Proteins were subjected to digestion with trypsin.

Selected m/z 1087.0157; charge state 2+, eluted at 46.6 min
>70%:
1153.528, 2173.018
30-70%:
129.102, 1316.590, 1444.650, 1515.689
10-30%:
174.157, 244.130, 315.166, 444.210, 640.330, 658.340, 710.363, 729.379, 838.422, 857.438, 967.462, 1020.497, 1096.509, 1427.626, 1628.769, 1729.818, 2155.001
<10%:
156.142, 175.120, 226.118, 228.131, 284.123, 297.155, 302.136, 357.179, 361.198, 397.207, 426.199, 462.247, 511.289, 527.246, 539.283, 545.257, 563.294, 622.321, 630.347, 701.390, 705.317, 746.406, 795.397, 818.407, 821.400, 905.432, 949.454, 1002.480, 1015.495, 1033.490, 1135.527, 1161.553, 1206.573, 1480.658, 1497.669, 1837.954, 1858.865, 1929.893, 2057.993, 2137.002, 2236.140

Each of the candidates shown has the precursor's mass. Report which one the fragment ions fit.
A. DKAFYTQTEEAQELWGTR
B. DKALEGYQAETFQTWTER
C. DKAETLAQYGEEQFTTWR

C

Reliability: confident
Ion assignments: y_1 = 175.120; y_2 = 361.198; y_3 = 462.247; y_4 = 563.294; y_5 = 710.363; y_6 = 838.422; y_7 = 967.462; y_8 = 1096.509; y_9 = 1153.528; y_10 = 1316.590; y_11 = 1444.650; y_12 = 1515.689; y_13 = 1628.769; y_14 = 1729.818; y_15 = 1858.865; y_16 = 1929.893; y_17 = 2057.993; b_2 = 244.130; b_3 = 315.166; b_4 = 444.210; b_5 = 545.257; b_6 = 658.340; b_7 = 729.379; b_8 = 857.438; b_9 = 1020.497; b_11 = 1206.573; y_6-NH3 = 821.400; y_7-H2O = 949.454; y_9-H2O = 1135.527; y_11-NH3 = 1427.626; y_12-H2O = 1497.669; b_2-H2O = 226.118; b_3-H2O = 297.155; b_4-H2O = 426.199; b_5-H2O = 527.246; b_6-H2O = 640.330; a_6 = 630.347; p = 2173.018; internal-AET-H2O = 284.123; internal-AET = 302.136